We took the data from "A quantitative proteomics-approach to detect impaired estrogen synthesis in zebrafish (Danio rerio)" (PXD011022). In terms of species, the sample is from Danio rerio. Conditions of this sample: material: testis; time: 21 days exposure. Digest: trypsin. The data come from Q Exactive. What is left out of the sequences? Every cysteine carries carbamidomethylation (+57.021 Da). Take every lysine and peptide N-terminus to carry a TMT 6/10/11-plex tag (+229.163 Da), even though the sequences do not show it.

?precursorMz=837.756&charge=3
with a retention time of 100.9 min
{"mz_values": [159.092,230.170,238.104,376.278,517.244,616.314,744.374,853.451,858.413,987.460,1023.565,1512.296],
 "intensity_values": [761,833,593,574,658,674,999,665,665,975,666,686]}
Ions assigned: 376.278: y1+; 853.451: y5+; 1023.565: y7+; 517.244: b3+; 616.314: b4+; 744.374: b5+; 858.413: b6+; 987.460: b7+; 159.092: Imm-W; 230.170: intact tag
Best hit: N[Deamidated]GDVQNELTTWGLSFENK, 85% or none of these, 15%
Explained intensity: 85%
Bond coverage: 8 of 17
Protein's organism: Danio rerio
Measured neutral mass: 2510.246 Da